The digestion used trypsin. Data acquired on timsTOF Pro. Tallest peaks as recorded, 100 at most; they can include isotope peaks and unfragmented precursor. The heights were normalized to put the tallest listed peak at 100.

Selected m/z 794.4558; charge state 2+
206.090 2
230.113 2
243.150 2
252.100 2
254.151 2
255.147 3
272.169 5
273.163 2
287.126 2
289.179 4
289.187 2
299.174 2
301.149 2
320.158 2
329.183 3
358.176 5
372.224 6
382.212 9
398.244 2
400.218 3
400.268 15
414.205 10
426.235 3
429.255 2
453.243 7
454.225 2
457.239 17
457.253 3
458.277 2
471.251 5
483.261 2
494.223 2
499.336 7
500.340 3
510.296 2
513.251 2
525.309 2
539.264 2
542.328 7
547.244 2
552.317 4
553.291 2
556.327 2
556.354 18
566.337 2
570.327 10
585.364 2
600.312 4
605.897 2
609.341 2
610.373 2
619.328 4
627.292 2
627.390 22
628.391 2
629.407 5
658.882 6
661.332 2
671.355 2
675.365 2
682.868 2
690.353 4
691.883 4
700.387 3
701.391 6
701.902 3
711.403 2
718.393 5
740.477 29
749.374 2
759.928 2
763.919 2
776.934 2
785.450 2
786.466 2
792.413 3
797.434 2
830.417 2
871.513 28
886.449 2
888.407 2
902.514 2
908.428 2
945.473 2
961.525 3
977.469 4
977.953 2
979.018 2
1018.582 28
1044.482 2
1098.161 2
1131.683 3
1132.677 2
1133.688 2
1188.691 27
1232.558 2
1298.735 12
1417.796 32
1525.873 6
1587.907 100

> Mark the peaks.
272.169 -> y(2) | 400.268 -> y(3) | 499.336 -> y(4) | 556.354 -> y(5) | 627.390 -> y(6) | 740.477 -> y(7) | 871.513 -> y(8) | 1018.582 -> y(9) | 1131.683 -> y(10) | 566.337 -> y(10)^2 | 1188.691 -> y(11) | 1417.796 -> y(13) | 400.218 -> b(4) | 457.239 -> b(5) | 570.327 -> b(6) | 961.525 -> b(9) | 658.882 -> b(13)^2 | 255.147 -> y(2)-NH3 | 610.373 -> y(6)-NH3 | 700.387 -> y(13)-H2O^2 | 254.151 -> b(3)-H2O | 382.212 -> b(4)-H2O | 552.317 -> b(6)-H2O | 553.291 -> b(6)-NH3 | 830.417 -> b(8)-H2O | 1298.735 -> b(13)-H2O | 372.224 -> a(4) | 542.328 -> a(6) | 785.450 -> parent-H2O^2 | 1587.907 -> parent | 230.113 -> int TQ | 329.183 -> int VTQ | 500.340 -> y(4) 13C | 628.391 -> y(6) 13C | 1132.677 -> y(10) 13C | 1133.688 -> y(10) 13C2

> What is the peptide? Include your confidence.
* AVTQGIFMLAGVKPR - confident

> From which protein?
NAD(P)H-quinone reductase (CCNA_00279, A0A0H3C375), residues 151 to 165.

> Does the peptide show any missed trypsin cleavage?
None present.

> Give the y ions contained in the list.
y2, y3, y4, y5, y6, y7, y8, y9, y10, y11 and y13.

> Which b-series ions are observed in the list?
b4, b5, b6, b9 and b13.